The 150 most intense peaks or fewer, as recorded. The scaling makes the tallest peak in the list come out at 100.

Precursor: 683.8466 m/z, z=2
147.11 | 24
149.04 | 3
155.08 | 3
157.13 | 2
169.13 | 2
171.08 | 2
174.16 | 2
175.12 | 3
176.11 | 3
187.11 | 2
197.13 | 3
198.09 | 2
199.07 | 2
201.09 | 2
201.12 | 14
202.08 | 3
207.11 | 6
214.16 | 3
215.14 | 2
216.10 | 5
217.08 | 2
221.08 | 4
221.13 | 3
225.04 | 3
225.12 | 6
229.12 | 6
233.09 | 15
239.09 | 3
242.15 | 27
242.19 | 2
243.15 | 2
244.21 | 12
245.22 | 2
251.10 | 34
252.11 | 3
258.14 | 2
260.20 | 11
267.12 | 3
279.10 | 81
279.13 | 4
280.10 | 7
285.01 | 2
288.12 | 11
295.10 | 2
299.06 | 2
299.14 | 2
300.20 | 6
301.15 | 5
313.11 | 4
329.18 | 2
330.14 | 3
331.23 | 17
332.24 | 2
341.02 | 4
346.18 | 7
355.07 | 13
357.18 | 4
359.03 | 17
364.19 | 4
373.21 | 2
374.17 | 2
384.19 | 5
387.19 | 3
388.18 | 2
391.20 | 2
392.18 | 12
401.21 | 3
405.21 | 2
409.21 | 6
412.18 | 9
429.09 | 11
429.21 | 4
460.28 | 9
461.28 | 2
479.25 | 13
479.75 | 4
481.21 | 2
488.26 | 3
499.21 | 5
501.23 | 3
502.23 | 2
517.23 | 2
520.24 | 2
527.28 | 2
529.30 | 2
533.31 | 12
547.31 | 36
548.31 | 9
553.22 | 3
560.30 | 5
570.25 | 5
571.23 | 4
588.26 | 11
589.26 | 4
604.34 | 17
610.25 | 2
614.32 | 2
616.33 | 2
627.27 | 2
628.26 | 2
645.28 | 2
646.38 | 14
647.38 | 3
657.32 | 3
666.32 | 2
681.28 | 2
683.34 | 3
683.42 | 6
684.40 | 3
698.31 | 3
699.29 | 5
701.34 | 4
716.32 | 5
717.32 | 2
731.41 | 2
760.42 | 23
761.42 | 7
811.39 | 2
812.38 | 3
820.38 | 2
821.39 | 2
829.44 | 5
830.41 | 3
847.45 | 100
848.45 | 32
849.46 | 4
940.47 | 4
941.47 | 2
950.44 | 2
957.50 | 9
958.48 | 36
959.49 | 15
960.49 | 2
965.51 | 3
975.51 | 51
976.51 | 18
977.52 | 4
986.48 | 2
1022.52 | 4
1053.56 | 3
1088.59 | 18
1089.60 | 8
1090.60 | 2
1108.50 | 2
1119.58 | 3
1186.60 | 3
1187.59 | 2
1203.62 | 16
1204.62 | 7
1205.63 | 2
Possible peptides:
  YDIQSNVSEAIK (prob. 99%)
PTMs: none
Chemical formula: C59H95N15O22
Calculated monoisotopic mass: 1365.6776 Da
Mass error: +0.8 ppm
Bonds covered: 11 of 11
From protein: Antigenic protein P1 (EHI_015380, P20302)
Protein positions: 528-539
Observed mass: 1365.679 Da
Stretches of unproven order: none
Annotation: 147.11 y1; 187.11 int VS; 198.09 int QS-H2O; 199.07 int SE-H2O; 201.09 int EA; 201.12 int DI-CO; 202.08 int SN; 214.16 int IQ-CO; 216.10 int QS; 217.08 int SE; 229.12 int DI; 242.15 int IQ; 242.19 y2-H2O; 243.15 int IQ isotope; 251.10 a2; 252.11 a2 isotope; 260.20 y2; 279.10 b2; 280.10 b2 isotope; 288.12 int SEA; 301.15 int SNV; 329.18 int IQS; 330.14 int QSN; 331.23 y3; 332.24 y3 isotope; 357.18 int DIQ; 364.19 a3; 374.17 b3-H2O; 387.19 int VSEA; 388.18 int SNVS; 392.18 b3; 429.21 int QSNV; 460.28 y4; 461.28 y4 isotope; 479.25 y9-H2O++; 479.75 y9-H2O++ isotope; 488.26 y9++; 520.24 b4; 529.30 y5-H2O; 547.31 y5; 548.31 y5 isotope; 646.38 y6; 647.38 y6 isotope; 760.42 y7; 761.42 y7 isotope; 820.38 b7; 821.39 b7 isotope; 829.44 y8-H2O; 847.45 y8; 848.45 y8 isotope; 849.46 y8 2nd isotope; 957.50 y9-H2O; 958.48 y9-NH3; 959.49 y9-NH3 isotope; 960.49 y9-NH3 2nd isotope; 975.51 y9; 976.51 y9 isotope; 977.52 y9 2nd isotope; 1088.59 y10; 1089.60 y10 isotope; 1090.60 y10 2nd isotope; 1186.60 y11-NH3; 1187.59 y11-NH3 isotope; 1203.62 y11; 1204.62 y11 isotope; 1205.63 y11 2nd isotope
Probably co-isolated: FTPGSFTNQIQK [z=2] - 346.18 b3; 731.41 y6; 965.51 y8; 1022.52 y9; 1119.58 y10

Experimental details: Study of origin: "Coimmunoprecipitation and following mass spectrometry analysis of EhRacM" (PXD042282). The specimen is from Entamoeba histolytica HM-1:IMSS. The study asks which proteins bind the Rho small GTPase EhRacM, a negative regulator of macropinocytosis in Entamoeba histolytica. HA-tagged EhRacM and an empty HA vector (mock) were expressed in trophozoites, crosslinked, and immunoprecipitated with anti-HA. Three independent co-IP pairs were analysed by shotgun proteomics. Sample details: strain: HM-1:IMSS; material: trophozoites; genotype: HA-EhRacM overexpression; treatment: DSP crosslinking; medium: BIS medium; extract: anti-HA co-immunoprecipitation eluate. The peptides result from digestion with trypsin. Acquisition was done on Orbitrap Fusion Lumos.